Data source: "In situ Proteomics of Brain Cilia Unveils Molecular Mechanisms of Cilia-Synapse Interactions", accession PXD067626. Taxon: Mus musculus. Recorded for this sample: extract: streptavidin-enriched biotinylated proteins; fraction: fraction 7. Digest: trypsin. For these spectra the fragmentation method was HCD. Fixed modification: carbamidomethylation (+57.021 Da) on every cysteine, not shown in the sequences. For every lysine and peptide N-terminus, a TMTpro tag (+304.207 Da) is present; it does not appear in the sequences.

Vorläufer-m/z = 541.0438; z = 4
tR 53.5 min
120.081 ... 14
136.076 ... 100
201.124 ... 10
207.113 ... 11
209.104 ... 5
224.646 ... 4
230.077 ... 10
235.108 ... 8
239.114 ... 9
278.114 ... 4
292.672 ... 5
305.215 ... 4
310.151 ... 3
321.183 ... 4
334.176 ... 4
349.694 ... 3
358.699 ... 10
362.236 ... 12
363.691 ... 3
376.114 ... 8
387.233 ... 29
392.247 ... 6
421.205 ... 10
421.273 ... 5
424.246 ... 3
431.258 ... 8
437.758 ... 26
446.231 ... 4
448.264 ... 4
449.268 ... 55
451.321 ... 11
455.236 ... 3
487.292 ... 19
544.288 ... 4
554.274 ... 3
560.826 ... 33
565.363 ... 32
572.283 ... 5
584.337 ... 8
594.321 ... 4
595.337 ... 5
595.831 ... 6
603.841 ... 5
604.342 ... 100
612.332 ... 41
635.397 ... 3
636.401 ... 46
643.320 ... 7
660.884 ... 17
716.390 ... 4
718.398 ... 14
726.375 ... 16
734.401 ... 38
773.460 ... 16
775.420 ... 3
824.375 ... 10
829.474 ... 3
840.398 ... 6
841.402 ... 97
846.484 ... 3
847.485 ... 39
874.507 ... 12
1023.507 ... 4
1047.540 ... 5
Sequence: GSYNDLSFVTHANK
Certainty: 99%
Lower-ranked matches: n/a
Calculated monoisotopic mass: 2160.1461 Da; Error: +0.0 ppm; Intensity explained: 81%; Bond coverage: 13 of 13; Protein match: Phosphatidylserine decarboxylase proenzyme, mitochondrial (Pisd, Q8BSF4); Location: 344-357; Protein's organism: Mus musculus; Neutral mass: 2160.146 Da; Residues the ladder does not order: none
Peak identities:
451.321 → y1
565.363 → y2
636.401 → y3
773.460 → y4
387.233 → y4^2
874.507 → y5
437.758 → y5^2
487.292 → y6^2
560.826 → y7^2
604.342 → y8^2
660.884 → y9^2
718.398 → y10^2
775.420 → y11^2
362.236 → b1
449.268 → b2
612.332 → b3
726.375 → b4
841.402 → b5
595.337 → y8-H2O^2
595.831 → y8-NH3^2
431.258 → b2-H2O
594.321 → b3-H2O
824.375 → b5-NH3
1023.507 → b7-H2O
421.273 → a2
584.337 → a3
201.124 → int LS
207.113 → int SF-CO
209.104 → int HA
230.077 → int ND
235.108 → int SF
239.114 → int TH
278.114 → int YN
310.151 → int THA
334.176 → int SFV
120.081 → imm(F)
136.076 → imm(Y)
305.215 → intact tag